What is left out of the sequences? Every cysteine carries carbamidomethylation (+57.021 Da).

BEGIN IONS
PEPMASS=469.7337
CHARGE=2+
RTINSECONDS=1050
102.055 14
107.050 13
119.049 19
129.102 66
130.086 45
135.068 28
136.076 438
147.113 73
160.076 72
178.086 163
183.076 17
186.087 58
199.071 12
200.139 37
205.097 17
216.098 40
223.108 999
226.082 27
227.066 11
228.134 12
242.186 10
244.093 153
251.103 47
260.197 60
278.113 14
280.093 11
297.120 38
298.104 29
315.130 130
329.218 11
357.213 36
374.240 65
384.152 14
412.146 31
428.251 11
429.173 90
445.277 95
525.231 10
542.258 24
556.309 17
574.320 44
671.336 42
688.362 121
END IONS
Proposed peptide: SYNEANIK, probability 99%
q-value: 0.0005
Observed mass: 937.453 Da
Annotated peaks:
102.055,imm E
129.102,y1-H2O
130.086,y1-NH3
136.076,imm Y
147.113,y1
186.087,int AN
200.139,int NI-CO
216.098,int NE-CO
223.108,a2
226.082,int NE-H2O
228.134,int NI
242.186,y2-H2O
244.093,int NE
251.103,b2
260.197,y2
278.113,int YN
297.120,int NEA-H2O
315.130,int NEA
357.213,y3-NH3
374.240,y3
428.251,y4-NH3
429.173,int NEAN
445.277,y4
556.309,y5-H2O
574.320,y5
671.336,y6-NH3
688.362,y6

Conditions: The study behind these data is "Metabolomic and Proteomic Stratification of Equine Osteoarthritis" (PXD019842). Species of origin: Equus caballus. Sample details: material: synovial fluid; extract: ProteoMiner depleted. Digest: trypsin. MS/MS acquired on Q Exactive.